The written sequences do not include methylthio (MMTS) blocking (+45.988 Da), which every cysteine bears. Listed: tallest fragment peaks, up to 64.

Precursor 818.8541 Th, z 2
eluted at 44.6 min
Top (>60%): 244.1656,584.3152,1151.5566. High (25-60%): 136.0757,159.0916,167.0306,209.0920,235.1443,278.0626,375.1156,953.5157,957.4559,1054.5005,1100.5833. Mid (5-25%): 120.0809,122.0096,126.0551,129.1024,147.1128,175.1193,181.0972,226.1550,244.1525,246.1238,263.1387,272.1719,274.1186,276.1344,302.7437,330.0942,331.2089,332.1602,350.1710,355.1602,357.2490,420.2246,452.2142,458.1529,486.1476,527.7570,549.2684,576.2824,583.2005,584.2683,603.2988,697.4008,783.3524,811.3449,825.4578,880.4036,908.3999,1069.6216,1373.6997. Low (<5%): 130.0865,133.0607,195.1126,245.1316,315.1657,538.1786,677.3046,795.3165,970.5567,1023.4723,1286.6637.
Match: [-17.0265]-QPCQPPPQEPCIPK
Est. probability: 0.99
Formula: C70H109N17O20S4 | Monoisotopic mass: 1635.6918 Da | Error: +1.2 ppm | Share of listed intensity explained: 41% | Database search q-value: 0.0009 | Observed mass: 1635.694 Da | Residues the ladder does not order: Q1-P2, C3-Q4, P7-E9, P10-C11
What each peak is:
| m/z | ion |
|---|---|
| 129.1024 | y1-H2O+ |
| 130.0865 | y1-NH3+ |
| 147.1128 | y1+ |
| 181.0972 | a2+ |
| 209.0920 | b2+ |
| 226.1550 | y2-H2O+ |
| 244.1656 | y2+ |
| 330.0942 | a3+ |
| 355.1602 | internal-PQE |
| 357.2490 | y3+ |
| 375.1156 | internal-PCQ |
| 420.2246 | internal-QPPP |
| 452.2142 | internal-PPQE |
| 458.1529 | a4+ |
| 486.1476 | b4+ |
| 527.7570 | y9++ |
| 549.2684 | internal-PPPQE |
| 576.2824 | y10++ |
| 583.2005 | b5+ |
| 603.2988 | y5+ |
| 957.4559 | y8+ |
| 1054.5005 | y9+ |
| 1151.5566 | y10+ |

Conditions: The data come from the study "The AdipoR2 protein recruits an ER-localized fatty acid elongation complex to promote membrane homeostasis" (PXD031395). The study covers Caenorhabditis elegans and Homo sapiens. Recorded for this sample: strain: HEK293; material: cells; genotype: HA::AdipoR2 stable expression; extract: anti-HA immunoprecipitate; method: Q Exactive HF, HCD. The protease used was trypsin. How were the ions fragmented? By HCD.